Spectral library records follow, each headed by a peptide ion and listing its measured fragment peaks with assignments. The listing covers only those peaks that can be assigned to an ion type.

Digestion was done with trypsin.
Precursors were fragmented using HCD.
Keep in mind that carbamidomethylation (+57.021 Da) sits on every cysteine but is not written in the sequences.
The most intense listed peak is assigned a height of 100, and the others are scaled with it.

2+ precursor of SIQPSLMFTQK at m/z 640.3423
• 101.0715 = 57 "imm. Q"
• 104.0533 = 10 "imm. M"
• 120.0812 = 51 "imm. F"
• 129.1027 = 28 "y1-H2O"
• 130.0867 = 12 "y1-NH3"
• 147.1129 = 24 "y1"
• 173.1287 = 100 "a2"
• 183.1129 = 12 "b2-H2O"
• 201.1236 = 45 "b2"
• 258.1446 = 8 "y2-NH3"
• 329.1829 = 10 "b3"
• 376.2203 = 13 "y3"
• 409.2125 = 10 "b4-NH3"
• 523.2892 = 12 "y4"
• 531.2769 = 19 "y9-H2O 2+"
• 654.3321 = 12 "y5"
• 854.4417 = 9 "y7"
• 951.4971 = 51 "y8"
How sure: near certain, 99%

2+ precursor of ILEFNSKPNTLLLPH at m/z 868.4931
• 110.0717 = 13 "imm. H"
• 120.0811 = 25 "imm. F"
• 156.0770 = 37 "y1"
• 199.1804 = 16 "a2"
• 227.1758 = 16 "b2"
• 235.1192 = 54 "y2-H2O"
• 253.1297 = 100 "y2"
• 313.1501 = 7 "int PNT"
• 356.2189 = 8 "b3"
• 366.2153 = 7 "y3"
• 426.2346 = 4 "int PNTL"
• 539.3202 = 7 "int PNTLL"
• 652.4070 = 8 "int PNTLLL"
• 832.4649 = 4 "b7"
• 904.5267 = 8 "y8"
• 1257.6766 = 5 "b11"
• 1483.8560 = 5 "b13"
How sure: near certain, 99%

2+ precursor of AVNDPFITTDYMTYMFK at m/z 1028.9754
• 120.0811 = 53 "imm. F"
• 129.1025 = 19 "y1-H2O"
• 130.0864 = 15 "y1-NH3"
• 136.0762 = 35 "imm. Y"
• 143.1183 = 100 "a2"
• 147.1128 = 34 "y1"
• 171.1135 = 79 "b2"
• 197.1289 = 10 "int IT-H2O"
• 202.0822 = 12 "int ND-CO"
• 214.1198 = 15 "int VN"
• 215.1390 = 11 "int IT"
• 217.1344 = 42 "int PF-CO"
• 230.0772 = 38 "int ND"
• 245.1292 = 76 "int PF"
• 285.1569 = 33 "b3"
• 294.1818 = 33 "y2"
• 327.1301 = 13 "int NDP"
• 329.1445 = 14 "int VND"
• 358.2126 = 26 "int PFI"
• 360.1555 = 22 "int DPF"
• 400.1852 = 39 "b4"
• 425.2236 = 18 "y3"
• 474.1985 = 11 "int NDPF"
• 588.2863 = 26 "y4"
• 644.3035 = 14 "b6"
• 675.3333 = 10 "int PFITTD"
• 689.3325 = 29 "y5"
• 757.3967 = 18 "b7"
• 820.3723 = 18 "y6"
• 983.4332 = 24 "y7"
• 984.4527 = 11 "y16-H2O 2+"
• 1098.4651 = 20 "y8"
• 1199.5068 = 33 "y9"
• 1300.5599 = 81 "y10"
• 1413.6385 = 26 "y11"
• 1560.7084 = 13 "y12"
• 1657.7397 = 32 "y13"
How sure: near certain, 99%